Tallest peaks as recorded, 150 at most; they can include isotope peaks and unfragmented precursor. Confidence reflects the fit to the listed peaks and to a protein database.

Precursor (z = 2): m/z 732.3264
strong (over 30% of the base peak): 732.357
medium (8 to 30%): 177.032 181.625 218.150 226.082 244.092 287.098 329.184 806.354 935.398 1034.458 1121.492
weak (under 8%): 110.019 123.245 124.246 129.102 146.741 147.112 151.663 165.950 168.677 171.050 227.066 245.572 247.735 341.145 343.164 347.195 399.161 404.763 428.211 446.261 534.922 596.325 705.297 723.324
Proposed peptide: QDVSVETGEENEK
Certainty: near certain, 99%
Explained intensity: 31%
Ion assignments:
129.102 y1-H2O
147.112 y1
226.082 b2-H2O
227.066 b2-NH3
244.092 b2
343.164 b3
705.297 y6
723.324 precursor-H2O++
806.354 y7
935.398 y8
1034.458 y9
1121.492 y10

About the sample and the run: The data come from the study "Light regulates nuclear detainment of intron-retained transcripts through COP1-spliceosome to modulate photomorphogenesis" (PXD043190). In terms of species, the sample is from Arabidopsis thaliana. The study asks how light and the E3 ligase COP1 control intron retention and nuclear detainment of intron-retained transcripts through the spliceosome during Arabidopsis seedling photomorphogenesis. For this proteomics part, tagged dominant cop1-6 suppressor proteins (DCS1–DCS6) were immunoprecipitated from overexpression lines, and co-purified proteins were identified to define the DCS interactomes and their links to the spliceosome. Conditions of this sample: genotype: DCS2 overexpression (YFP tag); treatment: immunoprecipitation bait DCS2 (YFP tag). Proteolysis was carried out with trypsin. Recorded with HCD fragmentation (instrument: Orbitrap Fusion).